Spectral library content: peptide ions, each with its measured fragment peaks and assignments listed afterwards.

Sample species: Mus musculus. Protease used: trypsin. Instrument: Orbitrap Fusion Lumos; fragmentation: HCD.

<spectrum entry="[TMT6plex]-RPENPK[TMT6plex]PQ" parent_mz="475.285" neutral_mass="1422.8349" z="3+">
<mz>147.076 175.119 178.309 230.170 244.129 248.181 306.687 341.198 345.197 349.711 358.228 363.708 369.245 376.239 376.275 384.913 386.258 432.933 443.769 453.955 455.318 512.302 513.805 577.367 582.350 590.863 595.339 606.299 622.302 634.361 634.865 635.364 679.324 709.381 726.408 792.405 795.370 823.464 840.488 997.607</mz>
<int>15.0 19.8 22.2 100.0 60.4 36.6 11.4 8.2 9.6 13.7 13.7 7.6 12.8 14.9 17.9 25.1 24.9 8.5 11.1 7.6 14.3 12.8 8.5 7.5 14.7 10.8 11.3 7.9 10.5 8.6 12.9 19.2 10.7 13.1 9.2 9.4 8.2 11.0 17.8 11.3</int>
<annotation>"y1" "" "" "whole tag" "y2" "" "b3 2+" "" "" "" "" "b4 2+" "" "" "" "" "" "" "" "" "" "" "" "" "b6-NH3 2+" "b6 2+" "b3-NH3" "" "" "" "" "" "" "b4-NH3" "b4" "" "" "b5" "" ""</annotation>
</spectrum>
Confidence: almost certain

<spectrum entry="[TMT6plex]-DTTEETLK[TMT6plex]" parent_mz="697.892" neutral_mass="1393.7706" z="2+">
<mz>178.309 183.113 187.071 188.159 199.071 228.134 229.118 230.170 244.092 273.212 284.124 345.197 359.213 376.275 418.250 460.259 489.360 531.298 590.407 646.324 676.336 688.887 719.449 729.363 747.373 777.383 805.377 844.389 862.398 906.423 945.435 949.540 963.445 1019.507 1050.589 1149.512 1165.612 1237.656 1238.653 1240.661</mz>
<int>16.8 14.6 11.5 10.6 13.3 21.3 23.4 100.0 13.4 11.5 15.4 34.4 20.8 40.5 11.8 15.4 14.0 22.4 29.1 78.5 24.6 13.4 11.8 9.1 17.4 9.7 35.1 10.3 86.2 25.8 18.0 11.9 14.2 9.0 12.6 9.4 17.4 19.9 29.5 37.9</int>
<annotation>"" "" "" "" "" "" "" "whole tag" "" "" "" "b1" "" "y1" "a2" "" "y2" "" "y3" "" "b4" "parent-H2O 2+" "y4" "" "" "a5" "b5" "" "" "b6" "" "y6" "" "b7" "y7" "" "" "" "" ""</annotation>
</spectrum>
Confidence: almost certain

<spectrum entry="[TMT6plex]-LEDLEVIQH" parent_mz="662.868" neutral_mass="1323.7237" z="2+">
<mz>110.071 120.081 136.076 156.077 178.306 185.165 186.087 216.097 230.170 240.097 247.134 248.114 248.180 249.098 267.108 343.254 375.202 376.275 377.238 400.275 401.217 463.308 472.296 478.285 505.317 506.281 587.323 592.328 620.324 691.360 700.408 703.343 704.347 801.455 829.450 830.452 901.529 928.516 929.521 1042.607</mz>
<int>13.8 10.6 11.9 52.5 10.3 11.5 8.6 7.6 92.1 10.4 8.0 12.2 41.3 24.7 31.3 9.5 9.9 31.8 13.2 10.6 19.0 16.1 13.3 9.6 11.3 22.9 42.1 12.7 27.6 13.8 19.5 9.5 10.1 10.5 73.9 100.0 9.2 24.8 58.7 16.5</int>
<annotation>"imm H" "" "" "y1" "" "" "" "" "whole tag" "" "" "" "" "" "y2-NH3" "b1" "" "" "" "" "" "" "b2" "" "" "" "b3" "" "" "" "b4" "" "" "a5" "b5" "" "" "b6" "" ""</annotation>
</spectrum>
Confidence: almost certain

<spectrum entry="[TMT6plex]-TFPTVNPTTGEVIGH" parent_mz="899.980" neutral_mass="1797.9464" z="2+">
<mz>110.071 156.077 167.093 171.113 178.061 178.310 181.097 195.087 199.108 213.098 230.170 264.134 282.144 287.191 288.118 303.223 313.207 326.182 331.217 412.218 434.259 450.291 458.224 460.275 478.286 486.219 557.292 585.288 632.360 648.391 658.375 676.386 747.459 757.443 775.454 844.476 861.503 889.497 1087.603 1374.709</mz>
<int>7.6 60.7 6.3 6.0 6.1 7.2 7.1 17.5 7.3 72.1 25.9 6.2 7.0 7.2 8.6 11.1 5.2 16.2 43.8 7.7 5.1 18.7 7.2 6.8 63.8 16.4 5.3 6.6 10.0 13.2 15.9 50.3 32.0 7.2 51.0 5.1 16.3 100.0 6.1 17.3</int>
<annotation>"imm H" "y1" "" "IG internal" "" "" "PT-H2O internal" "y2-H2O" "PT internal" "y2" "whole tag" "" "" "" "TGE internal" "a1" "" "y3" "b1" "PTVN internal" "" "a2" "" "b2-H2O" "b2" "PTTGE internal" "" "PTTGEV internal" "" "a4" "b4-H2O" "b4" "a5" "b5-H2O" "b5" "" "a6" "b6" "b8" "b11"</annotation>
</spectrum>
Confidence: almost certain